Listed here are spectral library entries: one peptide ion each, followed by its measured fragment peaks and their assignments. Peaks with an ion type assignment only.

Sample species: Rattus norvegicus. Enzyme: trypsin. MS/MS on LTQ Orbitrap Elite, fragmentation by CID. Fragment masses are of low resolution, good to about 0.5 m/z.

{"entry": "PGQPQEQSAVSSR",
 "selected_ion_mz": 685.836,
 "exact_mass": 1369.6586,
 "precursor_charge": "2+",
 "peak_list": {"255.18": [3, "a3"],"262.13": [2, "y2"],"283.13": [27, "b3"],"349.15": [14, "y3"],"380.20": [2, "b4"],"448.21": [6, "y4"],"449.20": [2, "y4 iso1"],"519.34": [5, "y5"],"544.88": [32, "y10++"],"599.98": [25, "y11-H2O++"],"606.38": [15, "y6"],"619.40": [3, "b6-H2O"],"637.34": [7, "b6"],"717.46": [2, "y7-NH3"],"734.38": [17, "y7"],"735.41": [4, "y7 iso1"],"765.34": [5, "b7"],"835.44": [2, "b8-NH3"],"863.48": [13, "y8"],"864.54": [3, "y8 iso1"],"991.56": [4, "y9"],"1022.48": [9, "b10"],"1023.42": [2, "b10 iso1"],"1071.59": [3, "y10-NH3"],"1088.59": [100, "y10"],"1089.59": [50, "y10 iso1"],"1273.76": [2, "y12"]}}
Conf.: 0.99

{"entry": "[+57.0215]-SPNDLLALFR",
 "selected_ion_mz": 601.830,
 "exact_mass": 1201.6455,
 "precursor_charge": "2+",
 "peak_list": {"322.20": [24, "y2"],"435.37": [30, "y3"],"471.24": [21, "b4"],"488.32": [9, "y4-H2O"],"506.31": [58, "y4"],"507.44": [14, "y4 iso1"],"529.90": [74, "y9++"],"584.37": [100, "b5"],"585.52": [31, "b5 iso1"],"592.62": [70, "parent-H2O++"],"619.40": [55, "y5"],"620.43": [12, "y5 iso1"],"697.39": [16, "b6"],"715.54": [10, "y6-NH3"],"732.57": [27, "y6"],"733.60": [11, "y6 iso1"],"768.49": [18, "b7"],"847.47": [14, "y7"],"881.52": [8, "b8"],"961.62": [19, "y8"],"962.65": [10, "y8 iso1"]}}
Conf.: 0.85